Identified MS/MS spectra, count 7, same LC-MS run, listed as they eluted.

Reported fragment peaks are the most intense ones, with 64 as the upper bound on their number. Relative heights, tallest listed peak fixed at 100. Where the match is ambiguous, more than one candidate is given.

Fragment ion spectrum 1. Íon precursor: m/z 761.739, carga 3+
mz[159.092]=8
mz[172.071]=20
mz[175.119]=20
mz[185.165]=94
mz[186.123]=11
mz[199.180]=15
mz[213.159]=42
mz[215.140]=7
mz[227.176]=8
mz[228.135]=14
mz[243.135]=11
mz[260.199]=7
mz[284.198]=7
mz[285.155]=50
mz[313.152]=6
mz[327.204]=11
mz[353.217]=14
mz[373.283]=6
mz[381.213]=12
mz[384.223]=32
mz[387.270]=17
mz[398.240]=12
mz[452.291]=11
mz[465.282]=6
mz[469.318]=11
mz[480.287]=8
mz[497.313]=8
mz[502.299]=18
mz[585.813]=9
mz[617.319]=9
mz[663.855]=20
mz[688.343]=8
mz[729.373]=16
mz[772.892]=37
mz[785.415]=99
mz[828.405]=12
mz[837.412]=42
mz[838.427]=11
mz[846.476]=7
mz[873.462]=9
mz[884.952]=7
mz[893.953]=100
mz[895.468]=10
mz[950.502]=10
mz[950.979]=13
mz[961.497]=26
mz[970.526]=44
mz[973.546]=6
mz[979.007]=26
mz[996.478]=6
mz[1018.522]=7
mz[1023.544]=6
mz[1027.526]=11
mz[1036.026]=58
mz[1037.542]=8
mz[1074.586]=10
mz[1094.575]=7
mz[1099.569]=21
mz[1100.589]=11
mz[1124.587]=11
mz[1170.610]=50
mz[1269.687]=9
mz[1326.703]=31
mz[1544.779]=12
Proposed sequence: VLNGILESMGVAEGKPADDVLR
Est. probability: 0.99
Lower-ranked matches: none in contention
Bond coverage: 17 of 21 | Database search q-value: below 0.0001
Annotation:
mz[159.092]=8 [?]
mz[172.071]=20 [internal-NG]
mz[175.119]=20 [y1]
mz[185.165]=94 [a2]
mz[186.123]=11 [internal-GK]
mz[199.180]=15 [internal-IL-CO]
mz[213.159]=42 [b2]
mz[215.140]=7 [?]
mz[227.176]=8 [internal-IL]
mz[228.135]=14 [internal-LN]
mz[243.135]=11 [y4-NH3(2+)]
mz[260.199]=7 [?]
mz[284.198]=7 [internal-GIL]
mz[285.155]=50 [internal-LNG]
mz[313.152]=6 [?]
mz[327.204]=11 [b3]
mz[353.217]=14 [?]
mz[373.283]=6 [?]
mz[381.213]=12 [?]
mz[384.223]=32 [b4]
mz[387.270]=17 [y3]
mz[398.240]=12 [internal-LNGI]
mz[452.291]=11 [?]
mz[465.282]=6 [?]
mz[469.318]=11 [?]
mz[480.287]=8 [b5-NH3]
mz[497.313]=8 [b5]
mz[502.299]=18 [y4]
mz[585.813]=9 [y11(2+)]
mz[617.319]=9 [y5]
mz[663.855]=20 [y13(2+)]
mz[688.343]=8 [?]
mz[729.373]=16 [y14(2+)]
mz[772.892]=37 [y15(2+)]
mz[785.415]=99 [y7]
mz[828.405]=12 [y16-H2O(2+)]
mz[837.412]=42 [y16(2+)]
mz[838.427]=11 [?]
mz[846.476]=7 [?]
mz[873.462]=9 [?]
mz[884.952]=7 [y17-H2O(2+)]
mz[893.953]=100 [y17(2+)]
mz[895.468]=10 [?]
mz[950.502]=10 [y18(2+)]
mz[950.979]=13 [?]
mz[961.497]=26 [?]
mz[970.526]=44 [y9]
mz[973.546]=6 [?]
mz[979.007]=26 [y19(2+)]
mz[996.478]=6 [?]
mz[1018.522]=7 [?]
mz[1023.544]=6 [?]
mz[1027.526]=11 [y20-NH3(2+)]
mz[1036.026]=58 [y20(2+)]
mz[1037.542]=8 [?]
mz[1074.586]=10 [?]
mz[1094.575]=7 [?]
mz[1099.569]=21 [y10]
mz[1100.589]=11 [?]
mz[1124.587]=11 [?]
mz[1170.610]=50 [y11]
mz[1269.687]=9 [y12]
mz[1326.703]=31 [y13]
mz[1544.779]=12 [y15]

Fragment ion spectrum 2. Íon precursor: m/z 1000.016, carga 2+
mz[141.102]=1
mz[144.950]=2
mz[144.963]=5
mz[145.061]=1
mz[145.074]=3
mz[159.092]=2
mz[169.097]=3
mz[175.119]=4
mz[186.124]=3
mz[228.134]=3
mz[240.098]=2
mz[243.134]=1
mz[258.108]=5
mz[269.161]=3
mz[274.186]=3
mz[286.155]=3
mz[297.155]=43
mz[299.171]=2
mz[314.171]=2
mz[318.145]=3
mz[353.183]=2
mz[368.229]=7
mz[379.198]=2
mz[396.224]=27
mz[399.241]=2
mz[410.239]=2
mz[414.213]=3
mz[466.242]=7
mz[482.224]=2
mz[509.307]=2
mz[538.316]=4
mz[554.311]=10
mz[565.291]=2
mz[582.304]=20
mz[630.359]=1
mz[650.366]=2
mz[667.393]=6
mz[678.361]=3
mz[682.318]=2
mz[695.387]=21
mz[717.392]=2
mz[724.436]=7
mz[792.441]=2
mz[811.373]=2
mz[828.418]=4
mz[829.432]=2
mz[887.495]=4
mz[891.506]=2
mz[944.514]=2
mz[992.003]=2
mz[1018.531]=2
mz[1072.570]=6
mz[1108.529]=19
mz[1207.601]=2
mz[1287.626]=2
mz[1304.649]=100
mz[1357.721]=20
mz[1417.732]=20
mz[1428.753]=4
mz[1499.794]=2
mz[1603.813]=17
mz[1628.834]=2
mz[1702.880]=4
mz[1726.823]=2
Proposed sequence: PAQVWLPVPSLETDYQR
Est. probability: 0.90
Lower-ranked matches: none in contention
Bond coverage: 10 of 16
Annotation:
mz[141.102]=1 [a2]
mz[144.950]=2 [?]
mz[144.963]=5 [?]
mz[145.061]=1 [?]
mz[145.074]=3 [?]
mz[159.092]=2 [imm(W)]
mz[169.097]=3 [b2]
mz[175.119]=4 [y1]
mz[186.124]=3 [?]
mz[228.134]=3 [internal-QV]
mz[240.098]=2 [?]
mz[243.134]=1 [internal-LE]
mz[258.108]=5 [?]
mz[269.161]=3 [a3]
mz[274.186]=3 [?]
mz[286.155]=3 [y2-NH3]
mz[297.155]=43 [b3]
mz[299.171]=2 [internal-AQV]
mz[314.171]=2 [?]
mz[318.145]=3 [?]
mz[353.183]=2 [?]
mz[368.229]=7 [a4]
mz[379.198]=2 [b4-NH3]
mz[396.224]=27 [b4]
mz[399.241]=2 [internal-VWL]
mz[410.239]=2 [?]
mz[414.213]=3 [internal-QVW]
mz[466.242]=7 [y3]
mz[482.224]=2 [?]
mz[509.307]=2 [?]
mz[538.316]=4 [?]
mz[554.311]=10 [a5]
mz[565.291]=2 [?]
mz[582.304]=20 [b5]
mz[630.359]=1 [?]
mz[650.366]=2 [?]
mz[667.393]=6 [a6]
mz[678.361]=3 [b6-NH3]
mz[682.318]=2 [y5]
mz[695.387]=21 [b6]
mz[717.392]=2 [?]
mz[724.436]=7 [?]
mz[792.441]=2 [b7]
mz[811.373]=2 [?]
mz[828.418]=4 [?]
mz[829.432]=2 [?]
mz[887.495]=4 [?]
mz[891.506]=2 [b8]
mz[944.514]=2 [?]
mz[992.003]=2 [?]
mz[1018.531]=2 [?]
mz[1072.570]=6 [?]
mz[1108.529]=19 [y9]
mz[1207.601]=2 [y10]
mz[1287.626]=2 [y11-NH3]
mz[1304.649]=100 [y11]
mz[1357.721]=20 [?]
mz[1417.732]=20 [y12]
mz[1428.753]=4 [?]
mz[1499.794]=2 [?]
mz[1603.813]=17 [y13]
mz[1628.834]=2 [?]
mz[1702.880]=4 [y14]
mz[1726.823]=2 [?]

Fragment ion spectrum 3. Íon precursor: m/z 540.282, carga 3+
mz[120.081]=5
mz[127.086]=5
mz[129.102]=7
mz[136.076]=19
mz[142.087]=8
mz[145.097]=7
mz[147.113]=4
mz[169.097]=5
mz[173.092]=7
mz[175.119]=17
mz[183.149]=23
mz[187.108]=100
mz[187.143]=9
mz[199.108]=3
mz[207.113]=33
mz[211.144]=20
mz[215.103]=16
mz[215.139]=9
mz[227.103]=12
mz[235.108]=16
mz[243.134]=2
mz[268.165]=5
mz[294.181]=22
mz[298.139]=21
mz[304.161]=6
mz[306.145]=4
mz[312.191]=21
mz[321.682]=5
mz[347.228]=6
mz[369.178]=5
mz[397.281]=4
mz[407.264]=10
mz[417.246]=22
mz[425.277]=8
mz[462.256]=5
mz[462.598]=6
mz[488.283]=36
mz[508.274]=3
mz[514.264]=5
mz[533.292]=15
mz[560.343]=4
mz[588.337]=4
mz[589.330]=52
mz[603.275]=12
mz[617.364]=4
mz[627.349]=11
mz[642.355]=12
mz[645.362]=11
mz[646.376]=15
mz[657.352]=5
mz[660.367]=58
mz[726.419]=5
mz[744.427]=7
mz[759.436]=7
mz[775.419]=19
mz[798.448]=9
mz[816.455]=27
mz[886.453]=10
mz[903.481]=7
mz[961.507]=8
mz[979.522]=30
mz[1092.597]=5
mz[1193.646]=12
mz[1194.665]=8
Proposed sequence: SFAPEALQELADSLK
Est. probability: 0.99
Lower-ranked matches: none in contention
Bond coverage: 10 of 14 | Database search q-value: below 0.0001
Annotation:
mz[120.081]=5 [imm(F)]
mz[127.086]=5 [?]
mz[129.102]=7 [y1-H2O]
mz[136.076]=19 [?]
mz[142.087]=8 [?]
mz[145.097]=7 [?]
mz[147.113]=4 [y1]
mz[169.097]=5 [?]
mz[173.092]=7 [?]
mz[175.119]=17 [?]
mz[183.149]=23 [?]
mz[187.108]=100 [?]
mz[187.143]=9 [?]
mz[199.108]=3 [?]
mz[207.113]=33 [a2]
mz[211.144]=20 [?]
mz[215.103]=16 [?]
mz[215.139]=9 [?]
mz[227.103]=12 [?]
mz[235.108]=16 [b2]
mz[243.134]=2 [?]
mz[268.165]=5 [?]
mz[294.181]=22 [?]
mz[298.139]=21 [?]
mz[304.161]=6 [?]
mz[306.145]=4 [b3]
mz[312.191]=21 [?]
mz[321.682]=5 [?]
mz[347.228]=6 [y3]
mz[369.178]=5 [?]
mz[397.281]=4 [?]
mz[407.264]=10 [?]
mz[417.246]=22 [?]
mz[425.277]=8 [?]
mz[462.256]=5 [y4]
mz[462.598]=6 [?]
mz[488.283]=36 [?]
mz[508.274]=3 [?]
mz[514.264]=5 [?]
mz[533.292]=15 [y5]
mz[560.343]=4 [?]
mz[588.337]=4 [?]
mz[589.330]=52 [?]
mz[603.275]=12 [b6]
mz[617.364]=4 [?]
mz[627.349]=11 [?]
mz[642.355]=12 [?]
mz[645.362]=11 [?]
mz[646.376]=15 [y6]
mz[657.352]=5 [y12(2+)]
mz[660.367]=58 [?]
mz[726.419]=5 [?]
mz[744.427]=7 [?]
mz[759.436]=7 [?]
mz[775.419]=19 [y7]
mz[798.448]=9 [?]
mz[816.455]=27 [?]
mz[886.453]=10 [y8-NH3]
mz[903.481]=7 [y8]
mz[961.507]=8 [?]
mz[979.522]=30 [?]
mz[1092.597]=5 [?]
mz[1193.646]=12 [?]
mz[1194.665]=8 [?]
Probable co-eluting peptide: DVPLTIYGVATALER (3+, m/z 539.97): y1 at 175.12 | b2 at 215.10 | y2 at 304.16 | y3 at 417.25 | y4 at 488.28 | y5 at 589.33 | y6 at 660.37 | y7 at 759.44 | y8 at 816.46 | y9 at 979.52 | y10 at 1092.60 | y11 at 1193.65

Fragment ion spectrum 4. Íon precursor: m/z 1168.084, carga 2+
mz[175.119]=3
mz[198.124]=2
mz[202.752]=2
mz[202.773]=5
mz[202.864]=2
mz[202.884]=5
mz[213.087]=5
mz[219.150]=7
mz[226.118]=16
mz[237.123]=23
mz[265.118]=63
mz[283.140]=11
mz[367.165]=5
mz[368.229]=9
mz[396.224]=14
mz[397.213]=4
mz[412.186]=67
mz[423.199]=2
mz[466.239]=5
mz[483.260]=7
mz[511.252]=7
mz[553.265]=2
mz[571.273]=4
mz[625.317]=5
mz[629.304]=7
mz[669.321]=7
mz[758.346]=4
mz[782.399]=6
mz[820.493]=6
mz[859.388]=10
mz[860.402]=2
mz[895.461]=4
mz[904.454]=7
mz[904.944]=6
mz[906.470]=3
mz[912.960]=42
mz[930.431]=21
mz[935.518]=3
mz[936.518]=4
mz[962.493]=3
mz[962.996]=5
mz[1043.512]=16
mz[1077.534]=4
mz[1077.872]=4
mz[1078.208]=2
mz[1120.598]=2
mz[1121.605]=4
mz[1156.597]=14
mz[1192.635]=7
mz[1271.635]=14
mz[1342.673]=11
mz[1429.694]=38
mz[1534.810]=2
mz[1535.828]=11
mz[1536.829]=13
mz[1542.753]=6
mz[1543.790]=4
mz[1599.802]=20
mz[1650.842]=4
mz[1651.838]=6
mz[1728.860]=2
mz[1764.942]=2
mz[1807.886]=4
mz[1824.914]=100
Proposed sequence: TYFVPQGISADIIATEYGFSR
Est. probability: 0.99
Lower-ranked matches: none in contention
Bond coverage: 15 of 20 | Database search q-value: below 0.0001
Annotation:
mz[175.119]=3 [y1]
mz[198.124]=2 [internal-PQ-CO]
mz[202.752]=2 [?]
mz[202.773]=5 [?]
mz[202.864]=2 [?]
mz[202.884]=5 [?]
mz[213.087]=5 [?]
mz[219.150]=7 [?]
mz[226.118]=16 [internal-PQ]
mz[237.123]=23 [a2]
mz[265.118]=63 [b2]
mz[283.140]=11 [internal-PQG]
mz[367.165]=5 [?]
mz[368.229]=9 [?]
mz[396.224]=14 [internal-PQGI]
mz[397.213]=4 [?]
mz[412.186]=67 [b3]
mz[423.199]=2 [?]
mz[466.239]=5 [y4]
mz[483.260]=7 [a4]
mz[511.252]=7 [b4]
mz[553.265]=2 [?]
mz[571.273]=4 [?]
mz[625.317]=5 [?]
mz[629.304]=7 [y5]
mz[669.321]=7 [?]
mz[758.346]=4 [y6]
mz[782.399]=6 [?]
mz[820.493]=6 [?]
mz[859.388]=10 [y7]
mz[860.402]=2 [?]
mz[895.461]=4 [?]
mz[904.454]=7 [y17-NH3(2+)]
mz[904.944]=6 [?]
mz[906.470]=3 [b8]
mz[912.960]=42 [y17(2+)]
mz[930.431]=21 [y8]
mz[935.518]=3 [?]
mz[936.518]=4 [?]
mz[962.493]=3 [y18(2+)]
mz[962.996]=5 [y18(2+) 13C]
mz[1043.512]=16 [y9]
mz[1077.534]=4 [?]
mz[1077.872]=4 [?]
mz[1078.208]=2 [?]
mz[1120.598]=2 [?]
mz[1121.605]=4 [?]
mz[1156.597]=14 [y10]
mz[1192.635]=7 [?]
mz[1271.635]=14 [y11]
mz[1342.673]=11 [y12]
mz[1429.694]=38 [y13]
mz[1534.810]=2 [?]
mz[1535.828]=11 [?]
mz[1536.829]=13 [?]
mz[1542.753]=6 [?]
mz[1543.790]=4 [?]
mz[1599.802]=20 [y15]
mz[1650.842]=4 [?]
mz[1651.838]=6 [?]
mz[1728.860]=2 [?]
mz[1764.942]=2 [?]
mz[1807.886]=4 [y17-NH3]
mz[1824.914]=100 [y17]

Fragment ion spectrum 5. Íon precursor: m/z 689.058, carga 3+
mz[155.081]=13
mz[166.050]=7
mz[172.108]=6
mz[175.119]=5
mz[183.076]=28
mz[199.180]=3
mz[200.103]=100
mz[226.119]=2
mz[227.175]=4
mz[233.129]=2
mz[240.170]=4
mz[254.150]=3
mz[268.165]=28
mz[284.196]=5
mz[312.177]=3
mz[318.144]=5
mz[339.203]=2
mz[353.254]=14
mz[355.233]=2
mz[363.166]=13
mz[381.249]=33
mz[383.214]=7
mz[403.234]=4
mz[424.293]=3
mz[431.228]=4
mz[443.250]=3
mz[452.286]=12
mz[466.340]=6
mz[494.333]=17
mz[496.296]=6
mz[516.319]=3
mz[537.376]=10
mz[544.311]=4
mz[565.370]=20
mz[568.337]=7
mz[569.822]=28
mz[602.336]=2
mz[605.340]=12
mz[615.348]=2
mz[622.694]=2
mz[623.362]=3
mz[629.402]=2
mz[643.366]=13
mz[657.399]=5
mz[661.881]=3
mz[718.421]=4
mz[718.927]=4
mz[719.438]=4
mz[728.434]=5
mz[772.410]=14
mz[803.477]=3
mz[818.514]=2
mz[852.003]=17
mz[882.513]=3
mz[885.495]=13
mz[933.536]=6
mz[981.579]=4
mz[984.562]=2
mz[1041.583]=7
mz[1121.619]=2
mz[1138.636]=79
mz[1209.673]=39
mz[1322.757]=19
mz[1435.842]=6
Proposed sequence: AQYPGLLIAPGVLEFLAHR
Est. probability: 0.99
Lower-ranked matches: none in contention
Bond coverage: 16 of 18 | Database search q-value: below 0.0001
Annotation:
mz[155.081]=13 [internal-PG]
mz[166.050]=7 [?]
mz[172.108]=6 [a2]
mz[175.119]=5 [y1]
mz[183.076]=28 [b2-NH3]
mz[199.180]=3 [internal-LL-CO]
mz[200.103]=100 [b2]
mz[226.119]=2 [internal-APG]
mz[227.175]=4 [internal-LL]
mz[233.129]=2 [?]
mz[240.170]=4 [?]
mz[254.150]=3 [internal-PGV]
mz[268.165]=28 [internal-PGL]
mz[284.196]=5 [internal-GLL]
mz[312.177]=3 [y2]
mz[318.144]=5 [internal-YPG]
mz[339.203]=2 [internal-IAPG]
mz[353.254]=14 [?]
mz[355.233]=2 [?]
mz[363.166]=13 [b3]
mz[381.249]=33 [internal-PGLL]
mz[383.214]=7 [y3]
mz[403.234]=4 [?]
mz[424.293]=3 [?]
mz[431.228]=4 [internal-YPGL]
mz[443.250]=3 [y7(2+)]
mz[452.286]=12 [?]
mz[466.340]=6 [?]
mz[494.333]=17 [internal-PGLLI]
mz[496.296]=6 [y4]
mz[516.319]=3 [?]
mz[537.376]=10 [?]
mz[544.311]=4 [?]
mz[565.370]=20 [internal-PGLLIA]
mz[568.337]=7 [y16(3+)]
mz[569.822]=28 [y10(2+)]
mz[602.336]=2 [?]
mz[605.340]=12 [y11(2+)]
mz[615.348]=2 [?]
mz[622.694]=2 [y17(3+)]
mz[623.362]=3 [?]
mz[629.402]=2 [?]
mz[643.366]=13 [y5]
mz[657.399]=5 [?]
mz[661.881]=3 [y12(2+)]
mz[718.421]=4 [y13(2+)]
mz[718.927]=4 [y13(2+) 13C]
mz[719.438]=4 [?]
mz[728.434]=5 [?]
mz[772.410]=14 [y6]
mz[803.477]=3 [y15(2+)]
mz[818.514]=2 [?]
mz[852.003]=17 [y16(2+)]
mz[882.513]=3 [?]
mz[885.495]=13 [y7]
mz[933.536]=6 [y17(2+)]
mz[981.579]=4 [?]
mz[984.562]=2 [y8]
mz[1041.583]=7 [y9]
mz[1121.619]=2 [y10-NH3]
mz[1138.636]=79 [y10]
mz[1209.673]=39 [y11]
mz[1322.757]=19 [y12]
mz[1435.842]=6 [y13]

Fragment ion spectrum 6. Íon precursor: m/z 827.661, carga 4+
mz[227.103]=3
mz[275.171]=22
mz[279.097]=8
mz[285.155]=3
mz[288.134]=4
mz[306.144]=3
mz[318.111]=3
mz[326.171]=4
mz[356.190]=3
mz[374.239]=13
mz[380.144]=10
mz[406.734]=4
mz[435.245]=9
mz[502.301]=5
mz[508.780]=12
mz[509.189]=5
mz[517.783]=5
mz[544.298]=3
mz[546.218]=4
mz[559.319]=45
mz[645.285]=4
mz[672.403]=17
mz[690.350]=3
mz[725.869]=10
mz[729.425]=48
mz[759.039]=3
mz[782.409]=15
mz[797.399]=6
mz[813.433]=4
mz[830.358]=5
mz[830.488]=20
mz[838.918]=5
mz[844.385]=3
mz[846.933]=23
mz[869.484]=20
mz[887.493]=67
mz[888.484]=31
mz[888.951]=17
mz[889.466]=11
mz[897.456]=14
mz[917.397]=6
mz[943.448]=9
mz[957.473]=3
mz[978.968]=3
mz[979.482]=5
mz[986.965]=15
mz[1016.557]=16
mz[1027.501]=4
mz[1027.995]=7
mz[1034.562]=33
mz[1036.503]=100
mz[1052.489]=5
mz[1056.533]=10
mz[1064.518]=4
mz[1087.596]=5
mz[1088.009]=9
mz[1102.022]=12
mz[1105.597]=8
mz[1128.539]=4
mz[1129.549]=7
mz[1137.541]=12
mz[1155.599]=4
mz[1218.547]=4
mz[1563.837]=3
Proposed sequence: VPEGFDANLIVSHALETYDMAFGTGLGQVAGK
Est. probability: 0.99
Lower-ranked matches: none in contention
Bond coverage: 20 of 31 | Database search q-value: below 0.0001
Annotation:
mz[227.103]=3 [internal-PE]
mz[275.171]=22 [y3]
mz[279.097]=8 [internal-YD]
mz[285.155]=3 [internal-GQV]
mz[288.134]=4 [internal-FGT-H2O]
mz[306.144]=3 [internal-FGT]
mz[318.111]=3 [internal-DMA]
mz[326.171]=4 [b3]
mz[356.190]=3 [internal-GLGQ]
mz[374.239]=13 [y4]
mz[380.144]=10 [internal-TYD]
mz[406.734]=4 [y9-H2O(2+)]
mz[435.245]=9 [y10-H2O(2+)]
mz[502.301]=5 [y5]
mz[508.780]=12 [y11-H2O(2+)]
mz[509.189]=5 [internal-ETYD]
mz[517.783]=5 [y11(2+)]
mz[544.298]=3 [y12-H2O(2+)]
mz[546.218]=4 [internal-PEGFD]
mz[559.319]=45 [y6]
mz[645.285]=4 [b6]
mz[672.403]=17 [y7]
mz[690.350]=3 [b13(2+)]
mz[725.869]=10 [b14(2+)]
mz[729.425]=48 [y8]
mz[759.039]=3 [?]
mz[782.409]=15 [b15(2+)]
mz[797.399]=6 [?]
mz[813.433]=4 [?]
mz[830.358]=5 [?]
mz[830.488]=20 [?]
mz[838.918]=5 [?]
mz[844.385]=3 [?]
mz[846.933]=23 [b16(2+)]
mz[869.484]=20 [y10-H2O]
mz[887.493]=67 [y10]
mz[888.484]=31 [?]
mz[888.951]=17 [b17-NH3(2+)]
mz[889.466]=11 [?]
mz[897.456]=14 [b17(2+)]
mz[917.397]=6 [?]
mz[943.448]=9 [b9]
mz[957.473]=3 [?]
mz[978.968]=3 [?]
mz[979.482]=5 [?]
mz[986.965]=15 [?]
mz[1016.557]=16 [y11-H2O]
mz[1027.501]=4 [b19-H2O(2+)]
mz[1027.995]=7 [b19-NH3(2+)]
mz[1034.562]=33 [y11]
mz[1036.503]=100 [b19(2+)]
mz[1052.489]=5 [?]
mz[1056.533]=10 [b10]
mz[1064.518]=4 [?]
mz[1087.596]=5 [y12-H2O]
mz[1088.009]=9 [?]
mz[1102.022]=12 [b20(2+)]
mz[1105.597]=8 [y12]
mz[1128.539]=4 [b21-H2O(2+)]
mz[1129.549]=7 [?]
mz[1137.541]=12 [b21(2+)]
mz[1155.599]=4 [b11]
mz[1218.547]=4 [?]
mz[1563.837]=3 [?]

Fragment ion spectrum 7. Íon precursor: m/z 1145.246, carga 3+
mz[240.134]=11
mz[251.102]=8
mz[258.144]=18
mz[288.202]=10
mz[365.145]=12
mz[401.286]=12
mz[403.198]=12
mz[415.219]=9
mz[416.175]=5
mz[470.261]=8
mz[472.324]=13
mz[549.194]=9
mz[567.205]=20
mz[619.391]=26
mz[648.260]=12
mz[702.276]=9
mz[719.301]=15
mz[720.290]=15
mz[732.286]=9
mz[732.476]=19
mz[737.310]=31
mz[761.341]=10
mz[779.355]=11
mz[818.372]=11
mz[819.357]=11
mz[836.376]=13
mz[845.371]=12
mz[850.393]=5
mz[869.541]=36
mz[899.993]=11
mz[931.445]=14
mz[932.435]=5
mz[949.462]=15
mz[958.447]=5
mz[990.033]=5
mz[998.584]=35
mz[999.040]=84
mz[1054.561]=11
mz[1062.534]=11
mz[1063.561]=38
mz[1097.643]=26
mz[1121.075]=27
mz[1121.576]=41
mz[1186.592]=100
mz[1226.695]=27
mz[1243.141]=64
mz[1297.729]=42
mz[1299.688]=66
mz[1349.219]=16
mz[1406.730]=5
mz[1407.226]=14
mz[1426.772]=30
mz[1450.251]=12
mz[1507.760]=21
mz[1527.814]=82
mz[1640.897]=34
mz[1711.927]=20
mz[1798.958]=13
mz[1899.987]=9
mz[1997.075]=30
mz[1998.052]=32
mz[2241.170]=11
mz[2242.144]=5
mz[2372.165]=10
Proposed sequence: AVSYNSDVLIMDEPTSAITEAEVEHLFAIIR
Est. probability: 0.99
Lower-ranked matches: none in contention
Bond coverage: 26 of 30 | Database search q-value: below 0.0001
Annotation:
mz[240.134]=11 [b3-H2O]
mz[251.102]=8 [internal-SY]
mz[258.144]=18 [b3]
mz[288.202]=10 [y2]
mz[365.145]=12 [internal-SYN]
mz[401.286]=12 [y3]
mz[403.198]=12 [b4-H2O]
mz[415.219]=9 [internal-SDVL]
mz[416.175]=5 [internal-NSDV]
mz[470.261]=8 [internal-PTSAI]
mz[472.324]=13 [y4]
mz[549.194]=9 [?]
mz[567.205]=20 [?]
mz[619.391]=26 [y5]
mz[648.260]=12 [?]
mz[702.276]=9 [?]
mz[719.301]=15 [b7-H2O]
mz[720.290]=15 [b7-NH3]
mz[732.286]=9 [?]
mz[732.476]=19 [y6]
mz[737.310]=31 [b7]
mz[761.341]=10 [?]
mz[779.355]=11 [?]
mz[818.372]=11 [b8-H2O]
mz[819.357]=11 [b8-NH3]
mz[836.376]=13 [b8]
mz[845.371]=12 [?]
mz[850.393]=5 [?]
mz[869.541]=36 [y7]
mz[899.993]=11 [y16(2+)]
mz[931.445]=14 [b9-H2O]
mz[932.435]=5 [b9-NH3]
mz[949.462]=15 [b9]
mz[958.447]=5 [?]
mz[990.033]=5 [y18-H2O(2+)]
mz[998.584]=35 [y8]
mz[999.040]=84 [y18(2+)]
mz[1054.561]=11 [y19-H2O(2+)]
mz[1062.534]=11 [b10]
mz[1063.561]=38 [y19(2+)]
mz[1097.643]=26 [y9]
mz[1121.075]=27 [y20(2+)]
mz[1121.576]=41 [y20(2+) 13C]
mz[1186.592]=100 [y21(2+)]
mz[1226.695]=27 [y10]
mz[1243.141]=64 [y22(2+)]
mz[1297.729]=42 [y11]
mz[1299.688]=66 [y23(2+)]
mz[1349.219]=16 [y24(2+)]
mz[1406.730]=5 [y25(2+)]
mz[1407.226]=14 [y25(2+) 13C]
mz[1426.772]=30 [y12]
mz[1450.251]=12 [y26(2+)]
mz[1507.760]=21 [?]
mz[1527.814]=82 [y13]
mz[1640.897]=34 [y14]
mz[1711.927]=20 [y15]
mz[1798.958]=13 [y16]
mz[1899.987]=9 [y17]
mz[1997.075]=30 [y18]
mz[1998.052]=32 [?]
mz[2241.170]=11 [y20]
mz[2242.144]=5 [?]
mz[2372.165]=10 [y21]

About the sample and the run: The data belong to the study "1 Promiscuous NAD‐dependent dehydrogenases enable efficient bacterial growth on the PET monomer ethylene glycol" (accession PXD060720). The sample was prepared from Paracoccus denitrificans SD1. The study asks which enzymes let Paracoccus denitrificans grow on the PET monomer ethylene glycol. Label-free whole-cell proteomics compared cells grown on ethylene glycol with cells grown on glyoxylate, and also profiled laboratory-evolved strains grown on ethylene glycol. Digest: trypsin. Acquired on Orbitrap Exploris 480 with HCD.